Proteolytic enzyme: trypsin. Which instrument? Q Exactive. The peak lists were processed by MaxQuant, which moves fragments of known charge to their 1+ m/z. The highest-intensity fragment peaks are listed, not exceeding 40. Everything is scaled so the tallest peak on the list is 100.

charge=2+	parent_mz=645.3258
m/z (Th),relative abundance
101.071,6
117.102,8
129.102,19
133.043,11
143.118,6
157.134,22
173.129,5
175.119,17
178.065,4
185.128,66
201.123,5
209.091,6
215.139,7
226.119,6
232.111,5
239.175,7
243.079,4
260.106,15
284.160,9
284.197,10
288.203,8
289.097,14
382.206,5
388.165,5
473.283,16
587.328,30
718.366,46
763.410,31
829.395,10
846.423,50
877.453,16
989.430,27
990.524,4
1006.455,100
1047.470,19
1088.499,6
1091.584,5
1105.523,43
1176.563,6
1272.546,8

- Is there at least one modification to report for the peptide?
  Yes, this peptide carries carbamidomethylation on C4.

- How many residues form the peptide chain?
  A total of 11 residues.

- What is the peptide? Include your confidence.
  IAVC[+57.0215]QMNGQLR (very high, 99%)

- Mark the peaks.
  {"Imm-Q": 101.071, "Imm-C(cam)": 133.043, "a2": 157.134, "y1": 175.119, "b2": 185.128, "internal VC[+57.0215]-CO": 232.111, "internal VC[+57.0215]": 260.106, "b3": 284.197, "y2": 288.203, "internal C[+57.0215]Q": 289.097, "internal VC[+57.0215]Q": 388.165, "y4": 473.283, "y5": 587.328, "y6": 718.366, "y7-NH3": 829.395, "y7": 846.423, "y8-NH3": 989.430, "y8": 1006.455, "y9-NH3": 1088.499, "y9": 1105.523, "y10": 1176.563}

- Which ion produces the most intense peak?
  The ion at m/z 1006.455 is y8, corresponding to the last 8 residues (CQMNGQLR), charge 1+.

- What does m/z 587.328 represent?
  The ion observed at m/z 587.328 is y5. It represents the last 5 residues (NGQLR), charge 1+.

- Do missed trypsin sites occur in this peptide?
  It has none.

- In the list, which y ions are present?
  y1, y2, y4, y5, y6, y7, y8, y9 and y10.